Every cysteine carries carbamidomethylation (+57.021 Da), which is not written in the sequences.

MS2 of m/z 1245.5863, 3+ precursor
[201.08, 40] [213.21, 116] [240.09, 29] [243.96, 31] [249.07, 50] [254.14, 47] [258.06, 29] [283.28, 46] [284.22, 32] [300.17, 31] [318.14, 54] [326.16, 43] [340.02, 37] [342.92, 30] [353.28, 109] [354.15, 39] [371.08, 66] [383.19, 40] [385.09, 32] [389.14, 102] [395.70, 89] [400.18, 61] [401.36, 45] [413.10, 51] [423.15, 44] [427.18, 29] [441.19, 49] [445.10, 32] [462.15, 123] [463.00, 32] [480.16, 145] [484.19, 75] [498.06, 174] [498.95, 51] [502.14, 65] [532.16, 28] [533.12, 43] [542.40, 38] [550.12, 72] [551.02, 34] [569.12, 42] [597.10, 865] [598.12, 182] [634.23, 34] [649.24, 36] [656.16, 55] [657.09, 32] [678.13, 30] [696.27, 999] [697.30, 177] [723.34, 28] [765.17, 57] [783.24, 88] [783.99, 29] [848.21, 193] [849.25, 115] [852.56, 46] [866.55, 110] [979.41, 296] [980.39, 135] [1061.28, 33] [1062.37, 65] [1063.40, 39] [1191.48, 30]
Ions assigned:
* 1062.37 = y9
* 1191.48 = y10
* 318.14 = b3
* 389.14 = b4
* 502.14 = b5
* 533.12 = y4-H2O
* 371.08 = b4-H2O
* 484.19 = b5-H2O
* 848.21 = a8
* 1063.40 = y9+i
Proposed sequence: TSEAIMDQFTALNAEGTTIVLVTHEPEVADCTN[Deamidated]R
Confidence: doubtful
Close rivals: TSEAIMDQFTALNAEGTTIVLVTHEPEVADCTNR[Deamidated], doubtful
Neutral mass: 3733.737 Da

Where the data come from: The sample was prepared from Bacillus subtilis subsp. subtilis NCIB 3610 = ATCC 6051 = DSM 10. Sample details: strain: NCIB 3610; material: pellicle biofilm cells; time: 32 h. The protease here was trypsin. Fragmentation by HCD. Expect fragment mass errors of up to 0.5 m/z.